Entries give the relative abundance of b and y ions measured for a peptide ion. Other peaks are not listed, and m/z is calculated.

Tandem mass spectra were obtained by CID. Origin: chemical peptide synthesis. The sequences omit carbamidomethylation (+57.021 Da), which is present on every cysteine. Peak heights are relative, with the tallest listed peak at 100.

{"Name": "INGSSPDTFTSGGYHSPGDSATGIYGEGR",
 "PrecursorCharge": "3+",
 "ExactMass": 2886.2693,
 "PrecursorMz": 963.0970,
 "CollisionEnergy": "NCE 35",
 "mz": [285.156, 347.680, 361.183, 372.188, 376.190, 418.204, 426.714, 459.220, 462.233, 556.273, 563.262, 581.268, 640.299, 671.299, 683.815, 694.352, 751.373, 752.345, 761.334, 772.347, 804.850, 833.876, 852.421, 853.376, 862.387, 881.887, 890.898, 919.416, 923.458, 934.414, 939.400, 984.938, 1010.490, 1018.435, 1020.463, 1058.472, 1068.959, 1097.470, 1107.495, 1108.996, 1125.517, 1154.012, 1164.517, 1166.509, 1182.539, 1215.036, 1221.538, 1235.543, 1258.552, 1264.054, 1279.591, 1302.068, 1330.578, 1366.623, 1384.602, 1387.600, 1503.682, 1521.661, 1608.693, 1666.746, 1705.745, 1723.767, 1762.767, 1780.789, 1867.821, 1877.794],
 "intensity": [0.3, 0.2, 0.5, 0.7, 0.1, 1.7, 0.2, 0.9, 0.2, 0.3, 0.4, 3.6, 3.6, 1.0, 1.9, 2.4, 4.7, 5.5, 1.0, 1.2, 4.6, 4.6, 4.4, 1.9, 3.3, 5.1, 8.2, 8.2, 2.8, 10.4, 8.7, 13.7, 10.8, 0.9, 0.9, 7.8, 1.0, 1.3, 1.5, 14.3, 1.0, 1.7, 0.8, 5.0, 0.8, 100.0, 0.8, 1.6, 37.3, 1.0, 9.0, 15.8, 51.7, 3.3, 0.6, 6.0, 0.8, 0.5, 0.7, 0.1, 0.1, 0.1, 0.2, 0.1, 0.2, 0.1],
 "ion": ["b3", "y6^2+", "y3", "b4", "y7^2+", "y4", "y8^2+", "b5", "y9^2+", "b6", "y11^2+", "y5", "y13^2+", "b7", "y14^2+", "y6", "y7", "y15^2+", "b15^2+", "b8", "b16^2+", "y16^2+", "y8", "b17^2+", "y17^2+", "b18^2+", "y18^2+", "b9", "y9", "y19^2+", "b19^2+", "y20^2+", "y10", "b21^2+", "b10", "y21^2+", "b22^2+", "b23^2+", "b11", "y22^2+", "y11", "b24^2+", "b12", "y23^2+", "y12", "y24^2+", "b13", "b25^2+", "y25^2+", "b26^2+", "y13", "y26^2+", "y27^2+", "y14", "b14", "y28^2+", "y15", "b15", "b16", "y16", "b17", "y17", "b18", "y18", "y19", "b19"]}

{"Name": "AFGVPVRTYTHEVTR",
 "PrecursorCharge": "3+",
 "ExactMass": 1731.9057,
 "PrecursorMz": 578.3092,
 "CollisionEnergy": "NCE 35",
 "mz": [175.119, 188.121, 219.113, 276.134, 276.167, 321.172, 364.216, 371.696, 375.203, 375.235, 414.740, 472.255, 496.272, 504.278, 615.325, 631.336, 641.337, 679.846, 679.862, 727.425, 729.380, 729.397, 742.384, 757.907, 779.904, 828.473, 831.442, 905.448, 991.536, 1006.495, 1092.584, 1457.754, 1457.786],
 "intensity": [0.5, 0.1, 5.3, 8.1, 8.1, 0.8, 0.1, 0.5, 5.9, 5.9, 0.3, 1.1, 0.6, 2.4, 1.0, 0.8, 1.6, 100.0, 100.0, 0.4, 4.0, 4.0, 2.0, 32.2, 0.5, 0.3, 1.3, 0.2, 0.5, 0.1, 0.5, 0.1, 0.1],
 "ion": ["y1", "y3^2+", "b2", "b3", "y2", "y5^2+", "b7^2+", "y6^2+", "b4", "y3", "b8^2+", "b5", "b9^2+", "y4", "b11^2+", "y10^2+", "y5", "b12^2+", "y11^2+", "b7", "b13^2+", "y12^2+", "y6", "y13^2+", "b14^2+", "b8", "y14^2+", "y7", "b9", "y8", "b10", "b13", "y12"]}

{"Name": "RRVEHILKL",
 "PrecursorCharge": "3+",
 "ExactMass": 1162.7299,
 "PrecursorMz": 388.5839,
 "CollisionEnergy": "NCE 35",
 "mz": [132.102, 157.108, 187.144, 206.643, 260.197, 271.164, 312.216, 313.210, 339.693, 373.281, 376.737, 396.235, 412.278, 426.271, 452.777, 486.365, 504.322, 516.825, 541.320, 623.424, 678.379, 752.466, 791.464, 851.535, 904.548],
 "intensity": [7.7, 0.6, 0.2, 0.3, 10.4, 7.4, 0.5, 1.0, 12.9, 13.3, 36.5, 31.4, 0.7, 0.4, 100.0, 0.8, 0.6, 82.1, 1.5, 1.2, 1.1, 0.1, 0.5, 0.1, 0.5],
 "ion": ["y1", "b2^2+", "y3^2+", "b3^2+", "y2", "b4^2+", "y5^2+", "b2", "b5^2+", "y3", "y6^2+", "b6^2+", "b3", "y7^2+", "b7^2+", "y4", "y8^2+", "b8^2+", "b4", "y5", "b5", "y6", "b6", "y7", "b7"]}

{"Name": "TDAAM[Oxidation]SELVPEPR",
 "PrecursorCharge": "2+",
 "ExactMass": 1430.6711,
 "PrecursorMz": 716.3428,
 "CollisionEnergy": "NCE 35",
 "mz": [217.082, 272.172, 288.119, 359.156, 401.214, 420.235, 498.267, 506.192, 537.268, 572.787, 593.224, 597.336, 608.306, 665.819, 710.420, 722.266, 835.350, 839.462, 926.494, 934.419, 1031.471, 1073.530, 1144.567, 1160.514, 1215.604, 1257.567],
 "intensity": [0.3, 8.3, 0.7, 0.9, 1.0, 0.1, 100.0, 2.2, 0.7, 1.1, 1.1, 20.1, 1.8, 0.2, 5.2, 0.4, 12.6, 2.6, 6.1, 67.3, 1.2, 3.1, 1.5, 6.1, 0.5, 0.4],
 "ion": ["b2", "y2", "b3", "b4", "y3", "y7^2+", "y4", "b5", "y9^2+", "y10^2+", "b6", "y5", "y11^2+", "y12^2+", "y6", "b7", "b8", "y7", "y8", "b9", "b10", "y9", "y10", "b11", "y11", "b12"]}

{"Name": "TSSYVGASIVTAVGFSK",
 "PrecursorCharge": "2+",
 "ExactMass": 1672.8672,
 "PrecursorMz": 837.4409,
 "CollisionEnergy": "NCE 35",
 "mz": [234.145, 276.119, 381.213, 438.235, 439.182, 504.790, 537.303, 538.251, 595.272, 608.340, 618.353, 666.309, 699.885, 709.388, 743.401, 753.341, 786.917, 808.456, 866.425, 921.540, 965.494, 1008.572, 1066.542, 1079.609, 1136.631, 1137.579, 1235.699, 1236.647, 1293.668, 1398.763, 1440.737, 1485.795, 1527.769, 1572.827],
 "intensity": [0.3, 0.4, 10.2, 29.2, 3.8, 0.1, 13.9, 14.0, 4.3, 20.3, 0.8, 9.4, 2.7, 37.3, 3.8, 5.3, 0.4, 54.9, 5.1, 29.7, 11.1, 46.8, 7.8, 18.3, 100.0, 10.4, 28.1, 17.2, 7.2, 4.0, 6.2, 2.0, 2.0, 0.1],
 "ion": ["y2", "b3", "y3", "y4", "b4", "y10^2+", "y5", "b5", "b6", "y6", "y13^2+", "b7", "y14^2+", "y7", "y15^2+", "b8", "y16^2+", "y8", "b9", "y9", "b10", "y10", "b11", "y11", "y12", "b12", "y13", "b13", "b14", "y14", "b15", "y15", "b16", "y16"]}